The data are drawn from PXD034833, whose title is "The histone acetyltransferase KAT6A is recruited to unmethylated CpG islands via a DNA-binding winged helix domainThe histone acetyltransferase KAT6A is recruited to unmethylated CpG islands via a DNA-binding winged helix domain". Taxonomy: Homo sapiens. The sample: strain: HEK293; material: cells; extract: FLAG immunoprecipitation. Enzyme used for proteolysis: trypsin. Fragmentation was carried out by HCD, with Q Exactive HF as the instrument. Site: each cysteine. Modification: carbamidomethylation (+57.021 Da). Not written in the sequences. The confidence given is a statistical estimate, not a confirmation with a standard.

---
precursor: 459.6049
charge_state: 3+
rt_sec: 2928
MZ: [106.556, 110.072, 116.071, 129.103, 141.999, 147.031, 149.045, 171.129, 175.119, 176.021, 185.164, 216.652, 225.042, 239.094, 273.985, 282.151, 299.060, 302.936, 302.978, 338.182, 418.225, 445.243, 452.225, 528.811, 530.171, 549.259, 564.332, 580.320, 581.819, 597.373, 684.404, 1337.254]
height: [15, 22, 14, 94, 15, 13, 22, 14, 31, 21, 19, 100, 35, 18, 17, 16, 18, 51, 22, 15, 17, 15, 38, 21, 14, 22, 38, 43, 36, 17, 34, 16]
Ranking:
  LRLVDSIKNYR (99%)
PTMs: none
Monoisotopic mass: 1375.7936 Da
Matched intensity: 22%
Bond coverage: 6 of 10
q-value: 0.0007
Source protein: ATP-dependent RNA helicase DDX54 (DDX54, Q8TDD1)
Protein positions: 560-570
Residues the ladder does not order: L1-D5
Assignments:
mz,ion
175.119,y1
282.151,y4-NH3^2+
338.182,y2
452.225,y3
580.320,y4
597.373,b5
684.404,b6